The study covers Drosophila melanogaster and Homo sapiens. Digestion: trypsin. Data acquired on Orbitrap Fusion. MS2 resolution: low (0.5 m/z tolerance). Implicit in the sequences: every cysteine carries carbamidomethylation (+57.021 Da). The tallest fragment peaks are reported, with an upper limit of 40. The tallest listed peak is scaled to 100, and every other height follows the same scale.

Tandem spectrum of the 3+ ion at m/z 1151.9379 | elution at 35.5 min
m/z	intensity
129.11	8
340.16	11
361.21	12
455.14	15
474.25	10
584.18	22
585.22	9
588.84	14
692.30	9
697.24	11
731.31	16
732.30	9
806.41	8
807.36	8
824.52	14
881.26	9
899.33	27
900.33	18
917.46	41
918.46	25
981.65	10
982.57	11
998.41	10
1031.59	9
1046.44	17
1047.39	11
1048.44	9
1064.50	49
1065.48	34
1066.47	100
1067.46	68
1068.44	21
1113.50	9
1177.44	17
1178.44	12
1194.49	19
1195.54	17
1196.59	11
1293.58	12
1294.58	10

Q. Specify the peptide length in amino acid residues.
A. The peptide has 30 residues.

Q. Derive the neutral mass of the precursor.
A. The value is 3452.792 Da, the product of (m/z − 1.00728) and 3.

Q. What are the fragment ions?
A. 361.21 is y3+; 474.25 is y4+; 692.30 is y6+; 806.41 is y7+; 1066.47 is y9+; 1194.49 is y10+; 1293.58 is y11+; 697.24 is y12++; 584.18 is b5+; 731.31 is b6+; 917.46 is b8+; 1064.50 is b9+; 824.52 is b14++; 881.26 is b15++; 1031.59 is b18++; 1177.44 is y10-NH3+; 1046.44 is b9-H2O+; 585.22 is b5+ M+1; 732.30 is b6+ M+1; 918.46 is b8+ M+1; 1047.39 is b9-H2O+ M+1; 1065.48 is b9+ M+1; 1067.46 is y9+ M+1; 1178.44 is y10-NH3+ M+1; 1294.58 is y11+ M+1

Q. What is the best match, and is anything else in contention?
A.
- KLIQTFSVFPNQDEISDVVVQPYNSMLTLK (confidence 0.99)

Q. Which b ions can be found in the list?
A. b5, b6, b8, b9, b14, b15 and b18.

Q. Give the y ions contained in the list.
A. y3, y4, y6, y7, y9, y10, y11 and y12.